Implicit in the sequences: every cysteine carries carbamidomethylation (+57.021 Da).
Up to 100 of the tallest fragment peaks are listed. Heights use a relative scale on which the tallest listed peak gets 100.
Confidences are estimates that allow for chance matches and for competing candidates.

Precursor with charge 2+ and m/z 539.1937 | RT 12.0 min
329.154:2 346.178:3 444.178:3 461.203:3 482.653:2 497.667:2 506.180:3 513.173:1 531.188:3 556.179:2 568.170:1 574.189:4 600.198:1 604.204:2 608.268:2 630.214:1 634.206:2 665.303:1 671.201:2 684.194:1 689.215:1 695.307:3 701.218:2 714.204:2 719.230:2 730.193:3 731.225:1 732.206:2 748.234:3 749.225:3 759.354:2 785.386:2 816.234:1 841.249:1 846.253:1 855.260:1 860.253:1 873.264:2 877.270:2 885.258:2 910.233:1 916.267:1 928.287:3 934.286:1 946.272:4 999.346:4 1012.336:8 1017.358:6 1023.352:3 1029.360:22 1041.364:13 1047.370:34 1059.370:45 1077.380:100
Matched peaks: {"y3 +NGR": 346.178, "y4 +D": 461.203, "y5 +F": 608.268, "y6 +S": 695.307, "y7 +E(+52.91)": 877.270, "y8(2+) +S": 482.653, "b6": 732.206, "b7 +N": 846.253, "y3-NH3": 329.154, "y4-NH3": 444.178, "y7-NH3": 860.253, "y8-H2O": 946.272, "b6-H2O": 714.204, "b8-H2O": 885.258, "precursor": 1077.380}
Putative peptide: LSESFDNGR with an iron(III) ion in place of three protons (+52.911 Da); the site is not settled (0.40)
Observed mass: 1076.373 Da

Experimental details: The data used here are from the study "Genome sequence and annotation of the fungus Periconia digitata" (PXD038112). Sample species: Periconia digitata. The sample: strain: Y3 (CNCM I-4278); material: mycelium. The proteins had been digested by trypsin. What were the spectra measured on? timsTOF Pro.